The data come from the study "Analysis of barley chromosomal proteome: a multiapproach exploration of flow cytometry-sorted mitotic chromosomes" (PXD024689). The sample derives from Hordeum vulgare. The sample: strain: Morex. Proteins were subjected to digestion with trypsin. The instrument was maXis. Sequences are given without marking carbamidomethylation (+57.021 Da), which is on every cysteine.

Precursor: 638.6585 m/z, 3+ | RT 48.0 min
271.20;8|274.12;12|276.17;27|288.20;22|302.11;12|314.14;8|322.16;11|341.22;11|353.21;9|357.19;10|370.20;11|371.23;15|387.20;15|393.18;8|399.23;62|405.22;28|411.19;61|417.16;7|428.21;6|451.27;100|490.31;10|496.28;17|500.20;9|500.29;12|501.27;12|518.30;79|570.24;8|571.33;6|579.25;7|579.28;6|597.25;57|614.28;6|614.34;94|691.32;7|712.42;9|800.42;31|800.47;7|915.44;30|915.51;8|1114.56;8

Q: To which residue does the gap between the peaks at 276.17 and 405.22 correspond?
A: Observed 129.05, residue mass 129.04, matched to glutamate (E).

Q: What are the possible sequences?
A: FKELPPTDADWYYIR
ID confidence: confident, 99%

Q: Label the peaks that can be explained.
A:
mz,ion
274.12,internal DW-CO
276.17,b2+
288.20,y2+
302.11,internal DW
314.14,internal PTD
371.23,internal KEL
387.20,b3-H2O+
405.22,b3+
411.19,internal PPTD
451.27,y3+
490.31,a4+
500.20,internal PTDAD
500.29,b4-H2O+
518.30,b4+
597.25,internal PPTDAD
614.34,y4+
800.42,y5+
915.44,y6+
1114.56,b10+

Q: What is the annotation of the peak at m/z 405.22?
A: The ion observed at m/z 405.22 is b3+. It represents the first 3 residues (FKE), charge 1+.

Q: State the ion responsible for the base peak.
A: The peak at m/z 451.27 is the ion y3+, which here means the last 3 residues (YIR), charge 1+.